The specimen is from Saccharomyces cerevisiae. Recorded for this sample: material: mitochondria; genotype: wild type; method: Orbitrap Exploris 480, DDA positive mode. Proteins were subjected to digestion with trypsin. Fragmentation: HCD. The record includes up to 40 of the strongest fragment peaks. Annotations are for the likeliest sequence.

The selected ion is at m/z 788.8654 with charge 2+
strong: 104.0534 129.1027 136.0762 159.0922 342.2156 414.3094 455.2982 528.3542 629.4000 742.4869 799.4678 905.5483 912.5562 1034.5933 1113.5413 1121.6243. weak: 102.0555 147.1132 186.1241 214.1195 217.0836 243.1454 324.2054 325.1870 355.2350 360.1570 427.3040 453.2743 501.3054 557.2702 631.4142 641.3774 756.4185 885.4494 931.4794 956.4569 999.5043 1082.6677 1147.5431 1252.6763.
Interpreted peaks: 102.06 is imm E, 129.10 is y1-H2O+, 136.08 is imm Y, 147.11 is y1+, 360.16 is b3+
Plausible peptides:
1. [Gln->pyro-Glu]-QFTASEFESYKEK, probability 0.60
Precursor neutral mass: 1575.716 Da